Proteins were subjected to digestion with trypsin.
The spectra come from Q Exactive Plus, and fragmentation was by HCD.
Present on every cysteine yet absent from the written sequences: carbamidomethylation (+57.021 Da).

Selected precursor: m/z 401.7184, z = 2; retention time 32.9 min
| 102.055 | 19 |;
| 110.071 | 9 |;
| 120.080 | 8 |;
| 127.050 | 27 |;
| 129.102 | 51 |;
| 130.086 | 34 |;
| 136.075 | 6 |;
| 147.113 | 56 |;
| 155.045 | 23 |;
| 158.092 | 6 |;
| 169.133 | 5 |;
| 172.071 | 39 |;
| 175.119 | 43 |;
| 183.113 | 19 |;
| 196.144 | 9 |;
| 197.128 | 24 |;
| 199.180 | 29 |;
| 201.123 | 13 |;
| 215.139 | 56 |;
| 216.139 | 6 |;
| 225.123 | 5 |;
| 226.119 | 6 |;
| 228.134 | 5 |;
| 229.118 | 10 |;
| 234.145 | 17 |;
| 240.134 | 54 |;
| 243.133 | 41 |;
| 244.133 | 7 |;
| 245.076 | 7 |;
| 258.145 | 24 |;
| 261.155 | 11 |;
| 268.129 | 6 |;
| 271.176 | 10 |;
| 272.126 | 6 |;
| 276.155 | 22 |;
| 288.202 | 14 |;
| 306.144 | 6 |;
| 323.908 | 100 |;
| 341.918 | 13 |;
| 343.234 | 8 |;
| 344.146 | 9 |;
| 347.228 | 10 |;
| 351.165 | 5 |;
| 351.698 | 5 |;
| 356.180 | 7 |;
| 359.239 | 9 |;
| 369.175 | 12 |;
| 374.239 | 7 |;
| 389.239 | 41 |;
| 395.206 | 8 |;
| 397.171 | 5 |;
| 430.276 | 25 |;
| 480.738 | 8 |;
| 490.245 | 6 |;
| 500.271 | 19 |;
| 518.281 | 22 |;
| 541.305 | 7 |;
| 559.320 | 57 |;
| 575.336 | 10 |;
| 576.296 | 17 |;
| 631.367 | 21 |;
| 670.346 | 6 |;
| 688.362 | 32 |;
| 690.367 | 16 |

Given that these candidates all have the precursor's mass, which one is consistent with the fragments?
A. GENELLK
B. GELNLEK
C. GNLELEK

The answer is C, GNLELEK. The matched b and y ions number 1 for A, 3 for B and 6 for C.

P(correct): 99%
Marked peaks:
y1 147.113
y2 276.155
y3 389.239
y4 518.281
y5 631.367
b2 172.071
y1-H2O 129.102
y1-NH3 130.086
y2-H2O 258.145
y4-H2O 500.271
b2-NH3 155.045
b3-NH3 268.129
b4-NH3 397.171
E immonium 102.055
Looks chimeric with: LEEAALR, 2+, precursor 401.23. Ions: y1 175.119, b2 243.133, y2 288.202, y3 359.239, y4 430.276, y5 559.320, y6 688.362